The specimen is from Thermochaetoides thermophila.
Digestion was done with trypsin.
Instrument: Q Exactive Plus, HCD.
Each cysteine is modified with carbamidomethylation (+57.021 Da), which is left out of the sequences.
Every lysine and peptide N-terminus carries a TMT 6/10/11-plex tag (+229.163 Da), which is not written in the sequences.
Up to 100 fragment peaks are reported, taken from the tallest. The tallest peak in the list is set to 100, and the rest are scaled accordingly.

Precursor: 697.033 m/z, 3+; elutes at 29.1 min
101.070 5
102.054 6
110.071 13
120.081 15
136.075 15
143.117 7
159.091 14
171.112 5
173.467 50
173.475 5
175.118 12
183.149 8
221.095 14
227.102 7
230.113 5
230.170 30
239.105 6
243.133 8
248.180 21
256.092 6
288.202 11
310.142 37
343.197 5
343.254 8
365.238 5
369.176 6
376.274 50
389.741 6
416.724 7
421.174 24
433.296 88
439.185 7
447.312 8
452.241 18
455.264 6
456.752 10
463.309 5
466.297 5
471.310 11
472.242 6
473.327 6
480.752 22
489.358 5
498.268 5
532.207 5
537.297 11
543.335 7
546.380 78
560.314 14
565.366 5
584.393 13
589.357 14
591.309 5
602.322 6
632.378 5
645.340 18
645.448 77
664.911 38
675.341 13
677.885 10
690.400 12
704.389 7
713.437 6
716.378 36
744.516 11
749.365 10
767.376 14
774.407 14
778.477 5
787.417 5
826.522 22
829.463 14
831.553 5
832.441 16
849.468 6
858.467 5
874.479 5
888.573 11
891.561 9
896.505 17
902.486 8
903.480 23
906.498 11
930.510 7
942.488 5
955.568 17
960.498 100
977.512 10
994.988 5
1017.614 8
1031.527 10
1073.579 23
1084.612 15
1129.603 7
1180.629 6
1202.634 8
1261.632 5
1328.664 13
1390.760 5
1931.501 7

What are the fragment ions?
- 101.070: Imm-Q
- 159.091: Imm-W
- 175.118: y1
- 230.170: intact tag
- 288.202: y2
- 343.197: int(ITQ)
- 480.752: y8^2+
- 560.314: y5
- 645.340: b4
- 675.341: y6
- 716.378: b5
- 774.407: y7
- 829.463: b6
- 930.510: b7
- 942.488: y8-18
- 960.498: y8
- 1031.527: y9
- 1129.603: b9

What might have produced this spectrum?
1. QTADAITQAWVDGQSLR | high, 99%